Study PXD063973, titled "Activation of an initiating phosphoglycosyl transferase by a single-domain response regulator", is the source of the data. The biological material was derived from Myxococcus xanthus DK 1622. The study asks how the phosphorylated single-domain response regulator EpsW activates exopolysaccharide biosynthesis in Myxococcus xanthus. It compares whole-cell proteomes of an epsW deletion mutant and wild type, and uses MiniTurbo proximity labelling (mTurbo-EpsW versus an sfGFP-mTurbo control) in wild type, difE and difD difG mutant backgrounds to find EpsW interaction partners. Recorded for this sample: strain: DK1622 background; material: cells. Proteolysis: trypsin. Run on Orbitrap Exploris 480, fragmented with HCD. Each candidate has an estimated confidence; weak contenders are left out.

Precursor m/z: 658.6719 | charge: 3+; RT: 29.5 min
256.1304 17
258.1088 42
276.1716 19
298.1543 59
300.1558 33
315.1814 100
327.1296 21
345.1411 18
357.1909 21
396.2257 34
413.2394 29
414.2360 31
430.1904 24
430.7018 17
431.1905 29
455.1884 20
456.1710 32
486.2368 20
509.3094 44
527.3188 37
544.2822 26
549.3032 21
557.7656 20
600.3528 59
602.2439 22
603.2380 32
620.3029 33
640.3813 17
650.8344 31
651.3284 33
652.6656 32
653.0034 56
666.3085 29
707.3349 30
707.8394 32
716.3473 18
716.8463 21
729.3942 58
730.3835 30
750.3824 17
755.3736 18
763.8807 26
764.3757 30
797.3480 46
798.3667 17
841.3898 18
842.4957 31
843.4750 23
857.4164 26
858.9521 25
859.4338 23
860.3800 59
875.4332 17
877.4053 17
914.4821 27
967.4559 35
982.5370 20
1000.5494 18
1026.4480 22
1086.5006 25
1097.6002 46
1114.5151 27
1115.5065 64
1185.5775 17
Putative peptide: QESQFKEPSALEGLWKP
Estimated confidence: 0.90
Mods: none
Mass error: +2.2 ppm
Backbone bonds with an ion: 7 of 16
Precursor neutral mass: 1972.994 Da
Cleavage: one end was not made by the enzyme
Fragment matches:
256.1304 17 PSA internal
258.1088 42 b2
276.1716 19 FK internal
298.1543 59 n/a
300.1558 33 LEG internal
315.1814 100 WK internal
327.1296 21 b3-18
345.1411 18 b3
357.1909 21 GLW internal
396.2257 34 n/a
413.2394 29 LEGL internal
414.2360 31 n/a
430.1904 24 n/a
430.7018 17 n/a
431.1905 29 n/a
455.1884 20 b4-18
456.1710 32 b4-17
486.2368 20 EGLW internal
509.3094 44 n/a
527.3188 37 n/a
544.2822 26 n/a
549.3032 21 y10(2+)
557.7656 20 b10-18(2+)
600.3528 59 y5
602.2439 22 n/a
603.2380 32 b5-17
620.3029 33 n/a
640.3813 17 n/a
650.8344 31 n/a
651.3284 33 n/a
652.6656 32 parent-18(3+)
653.0034 56 parent-18(3+) isotope
666.3085 29 n/a
707.3349 30 b13-18(2+)
707.8394 32 b13-18(2+) isotope
716.3473 18 b13(2+)
716.8463 21 b13(2+) isotope
729.3942 58 y6
730.3835 30 n/a
750.3824 17 n/a
755.3736 18 n/a
763.8807 26 b14-18(2+)
764.3757 30 b14-17(2+)
797.3480 46 n/a
798.3667 17 n/a
841.3898 18 n/a
842.4957 31 n/a
843.4750 23 n/a
857.4164 26 b15-17(2+)
858.9521 25 y15(2+)
859.4338 23 n/a
860.3800 59 b7-17
875.4332 17 n/a
877.4053 17 b7
914.4821 27 n/a
967.4559 35 n/a
982.5370 20 y9-18
1000.5494 18 y9
1026.4480 22 n/a
1086.5006 25 n/a
1097.6002 46 y10
1114.5151 27 b10-18
1115.5065 64 b10-17
1185.5775 17 n/a